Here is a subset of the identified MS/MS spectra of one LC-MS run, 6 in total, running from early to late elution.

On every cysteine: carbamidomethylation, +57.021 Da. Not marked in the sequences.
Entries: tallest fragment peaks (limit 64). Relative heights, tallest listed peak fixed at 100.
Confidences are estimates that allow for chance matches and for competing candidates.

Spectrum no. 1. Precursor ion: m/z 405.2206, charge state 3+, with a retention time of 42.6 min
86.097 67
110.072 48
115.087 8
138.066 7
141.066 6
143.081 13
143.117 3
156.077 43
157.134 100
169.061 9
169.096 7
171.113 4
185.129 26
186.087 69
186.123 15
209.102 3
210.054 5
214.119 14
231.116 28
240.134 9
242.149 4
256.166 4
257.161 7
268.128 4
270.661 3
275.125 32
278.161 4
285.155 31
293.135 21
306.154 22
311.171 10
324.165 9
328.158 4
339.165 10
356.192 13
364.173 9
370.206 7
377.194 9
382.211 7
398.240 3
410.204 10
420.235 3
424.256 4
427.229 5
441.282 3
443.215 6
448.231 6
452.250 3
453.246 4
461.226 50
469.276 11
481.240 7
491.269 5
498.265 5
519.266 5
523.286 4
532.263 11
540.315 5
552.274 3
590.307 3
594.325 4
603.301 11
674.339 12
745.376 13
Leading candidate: AIANVAAAAPAHH - 0.99
Peak annotations:
86.097 67 immonium L/I
110.072 48 immonium H
115.087 8 internal AA-CO
138.066 7 y1-H2O
141.066 6 ?
143.081 13 internal AA
143.117 3 internal VA-CO
156.077 43 y1
157.134 100 a2
169.061 9 ?
169.096 7 internal AP
171.113 4 internal VA
185.129 26 b2
186.087 69 internal AN
186.123 15 internal NV-CO
209.102 3 internal AH
210.054 5 ?
214.119 14 internal NV
231.116 28 y4(2+)
240.134 9 internal AAP
242.149 4 internal VAA
256.166 4 b3
257.161 7 ?
268.128 4 ?
270.661 3 ?
275.125 32 y2-H2O
278.161 4 ?
285.155 31 internal ANV
293.135 21 y2
306.154 22 internal PAH
311.171 10 internal AAAP
324.165 9 ?
328.158 4 ?
339.165 10 ?
356.192 13 internal ANVA
364.173 9 y3
370.206 7 b4
377.194 9 internal APAH
382.211 7 ?
398.240 3 internal IANV
410.204 10 ?
420.235 3 ?
424.256 4 ?
427.229 5 ?
441.282 3 a5
443.215 6 y4-H2O
448.231 6 ?
452.250 3 b5-NH3
453.246 4 ?
461.226 50 y4
469.276 11 b5
481.240 7 ?
491.269 5 ?
498.265 5 ?
519.266 5 ?
523.286 4 b6-NH3
532.263 11 y5
540.315 5 b6
552.274 3 ?
590.307 3 ?
594.325 4 b7-NH3
603.301 11 y6
674.339 12 y7
745.376 13 y8

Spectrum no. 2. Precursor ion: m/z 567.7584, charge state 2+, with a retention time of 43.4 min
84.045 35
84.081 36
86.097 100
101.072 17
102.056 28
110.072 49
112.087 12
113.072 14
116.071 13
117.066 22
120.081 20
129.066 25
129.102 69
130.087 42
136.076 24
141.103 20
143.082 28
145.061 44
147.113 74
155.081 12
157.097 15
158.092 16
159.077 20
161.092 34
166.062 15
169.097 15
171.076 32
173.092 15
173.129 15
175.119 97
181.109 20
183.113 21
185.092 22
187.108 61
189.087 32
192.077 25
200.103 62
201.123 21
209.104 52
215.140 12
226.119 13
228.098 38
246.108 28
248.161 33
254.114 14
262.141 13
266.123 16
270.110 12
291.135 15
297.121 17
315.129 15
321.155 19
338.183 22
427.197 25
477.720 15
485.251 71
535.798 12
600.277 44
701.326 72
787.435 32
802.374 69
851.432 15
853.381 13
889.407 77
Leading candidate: SGTSTTDFYR - 0.99
Peak annotations:
84.045 35 ?
84.081 36 ?
86.097 100 ?
101.072 17 ?
102.056 28 ?
110.072 49 ?
112.087 12 immonium R-NH3
113.072 14 ?
116.071 13 ?
117.066 22 a2
120.081 20 immonium F
129.066 25 ?
129.102 69 ?
130.087 42 ?
136.076 24 immonium Y
141.103 20 ?
143.082 28 ?
145.061 44 b2
147.113 74 ?
155.081 12 ?
157.097 15 ?
158.092 16 y1-NH3
159.077 20 ?
161.092 34 ?
166.062 15 ?
169.097 15 ?
171.076 32 ?
173.092 15 ?
173.129 15 ?
175.119 97 y1
181.109 20 ?
183.113 21 ?
185.092 22 ?
187.108 61 ?
189.087 32 ?
192.077 25 ?
200.103 62 ?
201.123 21 ?
209.104 52 ?
215.140 12 ?
226.119 13 ?
228.098 38 b3-H2O
246.108 28 b3
248.161 33 ?
254.114 14 ?
262.141 13 ?
266.123 16 ?
270.110 12 ?
291.135 15 ?
297.121 17 ?
315.129 15 b4-H2O
321.155 19 y2-NH3
338.183 22 y2
427.197 25 ?
477.720 15 ?
485.251 71 y3
535.798 12 ?
600.277 44 y4
701.326 72 y5
787.435 32 ?
802.374 69 y6
851.432 15 ?
853.381 13 ?
889.407 77 y7

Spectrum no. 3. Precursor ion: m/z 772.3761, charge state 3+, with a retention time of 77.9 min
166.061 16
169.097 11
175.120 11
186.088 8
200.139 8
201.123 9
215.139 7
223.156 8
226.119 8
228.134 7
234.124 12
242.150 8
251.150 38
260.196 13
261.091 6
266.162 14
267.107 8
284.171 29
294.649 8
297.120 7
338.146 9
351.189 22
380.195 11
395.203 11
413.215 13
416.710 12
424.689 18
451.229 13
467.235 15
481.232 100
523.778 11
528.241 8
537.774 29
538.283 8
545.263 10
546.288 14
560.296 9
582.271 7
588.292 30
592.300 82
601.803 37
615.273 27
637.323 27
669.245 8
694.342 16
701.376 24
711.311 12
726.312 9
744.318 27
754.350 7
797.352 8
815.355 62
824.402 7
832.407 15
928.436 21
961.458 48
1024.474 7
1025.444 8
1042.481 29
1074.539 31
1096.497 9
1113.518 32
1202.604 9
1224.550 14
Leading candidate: IHEAHLMEIQANLAESDEHK - 0.99
Peak annotations:
166.061 16 ?
169.097 11 ?
175.120 11 ?
186.088 8 internal AN
200.139 8 internal NL-CO
201.123 9 ?
215.139 7 ?
223.156 8 a2
226.119 8 b4(2+)
228.134 7 internal NL
234.124 12 ?
242.150 8 internal IQ
251.150 38 b2
260.196 13 ?
261.091 6 internal ME
266.162 14 y2-H2O
267.107 8 internal HE
284.171 29 y2
294.649 8 b5(2+)
297.120 7 ?
338.146 9 internal HEA
351.189 22 b6(2+)
380.195 11 b3
395.203 11 y3-H2O
413.215 13 y3
416.710 12 b7(2+)
424.689 18 ?
451.229 13 b4
467.235 15 ?
481.232 100 b8(2+)
523.778 11 ?
528.241 8 y4
537.774 29 b9(2+)
538.283 8 ?
545.263 10 ?
546.288 14 ?
560.296 9 a5
582.271 7 ?
588.292 30 b5
592.300 82 ?
601.803 37 b10(2+)
615.273 27 y5
637.323 27 b11(2+)
669.245 8 ?
694.342 16 b12(2+)
701.376 24 b6
711.311 12 ?
726.312 9 y6-H2O
744.318 27 y6
754.350 7 ?
797.352 8 y7-H2O
815.355 62 y7
824.402 7 ?
832.407 15 b7
928.436 21 y8
961.458 48 b8
1024.474 7 y9-H2O
1025.444 8 y9-NH3
1042.481 29 y9
1074.539 31 b9
1096.497 9 y10-NH3
1113.518 32 y10
1202.604 9 b10
1224.550 14 y11-NH3

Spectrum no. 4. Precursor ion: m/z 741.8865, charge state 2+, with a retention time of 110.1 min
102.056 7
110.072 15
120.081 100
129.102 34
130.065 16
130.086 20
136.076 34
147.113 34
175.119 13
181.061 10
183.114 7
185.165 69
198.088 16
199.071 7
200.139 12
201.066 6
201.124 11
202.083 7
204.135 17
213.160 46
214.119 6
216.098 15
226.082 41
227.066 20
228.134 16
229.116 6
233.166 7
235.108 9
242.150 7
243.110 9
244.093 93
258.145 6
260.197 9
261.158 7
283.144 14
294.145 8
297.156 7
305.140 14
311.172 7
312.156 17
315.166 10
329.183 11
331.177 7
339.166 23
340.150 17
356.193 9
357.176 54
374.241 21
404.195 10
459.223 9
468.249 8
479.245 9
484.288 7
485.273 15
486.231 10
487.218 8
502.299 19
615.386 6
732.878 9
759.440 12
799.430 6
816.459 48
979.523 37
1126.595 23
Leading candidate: QDIFYGGSIQNLK - 0.99
Peak annotations:
102.056 7 ?
110.072 15 ?
120.081 100 immonium F
129.102 34 y1-H2O
130.065 16 ?
130.086 20 y1-NH3
136.076 34 immonium Y
147.113 34 y1
175.119 13 ?
181.061 10 ?
183.114 7 internal SI-H2O
185.165 69 ?
198.088 16 ?
199.071 7 ?
200.139 12 internal NL-CO
201.066 6 ?
201.124 11 internal SI
202.083 7 internal GGS
204.135 17 ?
213.160 46 ?
214.119 6 ?
216.098 15 a2
226.082 41 b2-H2O
227.066 20 b2-NH3
228.134 16 internal NL
229.116 6 ?
233.166 7 internal IF-CO
235.108 9 ?
242.150 7 internal IQ
243.110 9 internal QN
244.093 93 b2
258.145 6 internal GSI
260.197 9 y2
261.158 7 internal IF
283.144 14 ?
294.145 8 ?
297.156 7 ?
305.140 14 ?
311.172 7 ?
312.156 17 ?
315.166 10 internal GGSI
329.183 11 a3
331.177 7 ?
339.166 23 b3-H2O
340.150 17 b3-NH3
356.193 9 internal IQN
357.176 54 b3
374.241 21 y3
404.195 10 ?
459.223 9 ?
468.249 8 ?
479.245 9 ?
484.288 7 y4-H2O
485.273 15 y4-NH3
486.231 10 b4-H2O
487.218 8 b4-NH3
502.299 19 y4
615.386 6 y5
732.878 9 p-H2O(2+)
759.440 12 y7
799.430 6 y8-NH3
816.459 48 y8
979.523 37 y9
1126.595 23 y10

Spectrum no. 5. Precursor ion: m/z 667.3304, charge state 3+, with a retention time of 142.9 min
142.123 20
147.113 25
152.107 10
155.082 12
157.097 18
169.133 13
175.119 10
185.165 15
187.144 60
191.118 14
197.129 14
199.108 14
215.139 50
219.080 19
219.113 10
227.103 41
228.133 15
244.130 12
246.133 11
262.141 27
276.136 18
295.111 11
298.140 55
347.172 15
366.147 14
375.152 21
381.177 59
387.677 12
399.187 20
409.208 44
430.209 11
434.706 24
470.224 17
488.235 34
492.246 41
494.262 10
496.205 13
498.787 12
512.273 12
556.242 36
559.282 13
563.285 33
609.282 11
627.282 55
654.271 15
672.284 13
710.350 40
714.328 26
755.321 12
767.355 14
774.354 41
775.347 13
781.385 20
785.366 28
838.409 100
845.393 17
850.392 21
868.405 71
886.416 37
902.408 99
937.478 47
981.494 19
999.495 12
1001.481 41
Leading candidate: LTGTDPEATIVGAFAM(ox)FDK - 0.99
Peak annotations:
142.123 20 ?
147.113 25 y1
152.107 10 ?
155.082 12 ?
157.097 18 internal VG
169.133 13 ?
175.119 10 ?
185.165 15 ?
187.144 60 a2
191.118 14 internal AF-CO
197.129 14 b2-H2O
199.108 14 internal PE-CO
215.139 50 b2
219.080 19 internal AM(ox)
219.113 10 internal AF
227.103 41 internal PE
228.133 15 internal VGA
244.130 12 y2-H2O
246.133 11 ?
262.141 27 y2
276.136 18 internal GAF
295.111 11 internal M(ox)F
298.140 55 internal PEA
347.172 15 internal GAFA
366.147 14 internal FAM(ox)
375.152 21 internal TGTD
381.177 59 ?
387.677 12 y6(2+)
399.187 20 internal PEAT
409.208 44 y3
430.209 11 ?
434.706 24 ?
470.224 17 b5-H2O
488.235 34 b5
492.246 41 y9-H2O(2+)
494.262 10 ?
496.205 13 ?
498.787 12 ?
512.273 12 internal PEATI
556.242 36 y4
559.282 13 ?
563.285 33 y5-CH4SO
609.282 11 ?
627.282 55 y5
654.271 15 ?
672.284 13 ?
710.350 40 y6-CH4SO
714.328 26 b7
755.321 12 ?
767.355 14 b8-H2O
774.354 41 y6
775.347 13 ?
781.385 20 y7-CH4SO
785.366 28 b8
838.409 100 y8-CH4SO
845.393 17 y7
850.392 21 ?
868.405 71 b9-H2O
886.416 37 b9
902.408 99 y8
937.478 47 y9-CH4SO
981.494 19 b10-H2O
999.495 12 b10
1001.481 41 y9

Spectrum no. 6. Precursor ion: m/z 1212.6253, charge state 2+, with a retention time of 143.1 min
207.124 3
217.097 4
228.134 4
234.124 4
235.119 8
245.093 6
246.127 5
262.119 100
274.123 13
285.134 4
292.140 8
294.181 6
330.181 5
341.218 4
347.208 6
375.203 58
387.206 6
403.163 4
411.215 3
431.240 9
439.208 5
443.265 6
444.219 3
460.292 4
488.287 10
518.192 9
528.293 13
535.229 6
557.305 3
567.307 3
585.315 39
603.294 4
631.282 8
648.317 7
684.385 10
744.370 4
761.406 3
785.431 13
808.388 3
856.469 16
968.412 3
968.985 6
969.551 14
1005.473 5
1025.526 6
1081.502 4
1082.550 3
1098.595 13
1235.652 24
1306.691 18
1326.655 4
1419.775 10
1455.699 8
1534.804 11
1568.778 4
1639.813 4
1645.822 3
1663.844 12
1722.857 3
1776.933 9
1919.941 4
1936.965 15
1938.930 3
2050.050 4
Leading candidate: FNIICLEDLAHEIATVGPHFK - 0.99
Peak annotations:
207.124 3 internal PH-CO
217.097 4 ?
228.134 4 internal NI
234.124 4 a2
235.119 8 internal PH
245.093 6 b2-NH3
246.127 5 internal IC-CO
262.119 100 b2
274.123 13 internal IC
285.134 4 internal HF
292.140 8 internal GPH
294.181 6 y2
330.181 5 ?
341.218 4 internal NII
347.208 6 a3
375.203 58 b3
387.206 6 internal IIC
403.163 4 internal CLE
411.215 3 ?
431.240 9 y3
439.208 5 internal GPHF
443.265 6 ?
444.219 3 ?
460.292 4 a4
488.287 10 b4
518.192 9 internal CLED
528.293 13 y4
535.229 6 ?
557.305 3 ?
567.307 3 ?
585.315 39 y5
603.294 4 ?
631.282 8 ?
648.317 7 b5
684.385 10 y6
744.370 4 b6-NH3
761.406 3 b6
785.431 13 y7
808.388 3 ?
856.469 16 y8
968.412 3 ?
968.985 6 y17(2+)
969.551 14 y9
1005.473 5 b8
1025.526 6 y18(2+)
1081.502 4 ?
1082.550 3 ?
1098.595 13 y10
1235.652 24 y11
1306.691 18 y12
1326.655 4 b11
1419.775 10 y13
1455.699 8 b12
1534.804 11 y14
1568.778 4 b13
1639.813 4 b14
1645.822 3 y15-H2O
1663.844 12 y15
1722.857 3 b15-H2O
1776.933 9 y16
1919.941 4 y17-NH3
1936.965 15 y17
1938.930 3 ?
2050.050 4 y18

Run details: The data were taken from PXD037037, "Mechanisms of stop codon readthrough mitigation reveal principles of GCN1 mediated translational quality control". Species listed for the study: Caenorhabditis elegans and Homo sapiens. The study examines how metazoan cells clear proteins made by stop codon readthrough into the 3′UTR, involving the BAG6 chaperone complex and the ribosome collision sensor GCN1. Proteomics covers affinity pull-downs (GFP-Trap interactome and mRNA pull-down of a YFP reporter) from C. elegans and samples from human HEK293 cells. Proteins were proteolysed with trypsin. Spectra were recorded on Q Exactive HF using HCD fragmentation.